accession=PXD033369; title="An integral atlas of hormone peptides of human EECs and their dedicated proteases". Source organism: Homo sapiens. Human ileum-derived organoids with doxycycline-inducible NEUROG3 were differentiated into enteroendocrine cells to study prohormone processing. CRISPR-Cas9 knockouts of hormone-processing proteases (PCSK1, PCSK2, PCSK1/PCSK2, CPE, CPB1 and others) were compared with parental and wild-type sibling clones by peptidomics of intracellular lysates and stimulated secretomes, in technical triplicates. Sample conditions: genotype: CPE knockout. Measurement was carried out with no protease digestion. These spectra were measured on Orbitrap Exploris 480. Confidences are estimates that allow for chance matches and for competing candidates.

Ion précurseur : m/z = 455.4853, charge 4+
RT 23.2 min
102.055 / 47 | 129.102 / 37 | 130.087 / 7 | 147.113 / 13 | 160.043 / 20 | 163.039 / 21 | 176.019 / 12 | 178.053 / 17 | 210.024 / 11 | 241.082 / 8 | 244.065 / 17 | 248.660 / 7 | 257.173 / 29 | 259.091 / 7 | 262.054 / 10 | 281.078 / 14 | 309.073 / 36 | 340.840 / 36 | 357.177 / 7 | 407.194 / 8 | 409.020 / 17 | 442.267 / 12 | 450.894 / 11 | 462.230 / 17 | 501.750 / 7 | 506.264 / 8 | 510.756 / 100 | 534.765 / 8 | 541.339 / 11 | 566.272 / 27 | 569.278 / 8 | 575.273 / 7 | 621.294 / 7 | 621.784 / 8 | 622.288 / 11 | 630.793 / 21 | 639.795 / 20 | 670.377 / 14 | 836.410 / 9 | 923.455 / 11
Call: LKEAVEEPSSKDVMEK
Conf.: 0.99
Lower-ranked matches: -
Theoretical neutral mass: 1817.9081 Da; Precursor mass error: +2.2 ppm; Protein: Chromogranin-A (CHGA, P10645); Protein positions: 117-132; Taxon: Homo sapiens; Precursor neutral mass: 1817.912 Da
Annotated peaks:
| m/z | ion |
|---|---|
| 102.06 | imm. E |
| 129.10 | y1-18 |
| 130.09 | y1-17 |
| 147.11 | y1 |
| 241.08 | internal-EE-18 |
| 259.09 | internal-EE |
| 340.84 | y9^3 |
| 407.19 | y3 |
| 442.27 | b4 |
| 462.23 | y8^2 |
| 501.75 | y9-18^2 |
| 506.26 | y4 |
| 510.76 | y9^2 |
| 541.34 | b5 |
| 566.27 | y10-18^2 |
| 569.28 | y15^3 |
| 575.27 | y10^2 |
| 621.29 | y5 |
| 630.79 | y11-18^2 |
| 639.80 | y11^2 |
| 670.38 | b6 |
| 836.41 | y7 |
| 923.46 | y8 |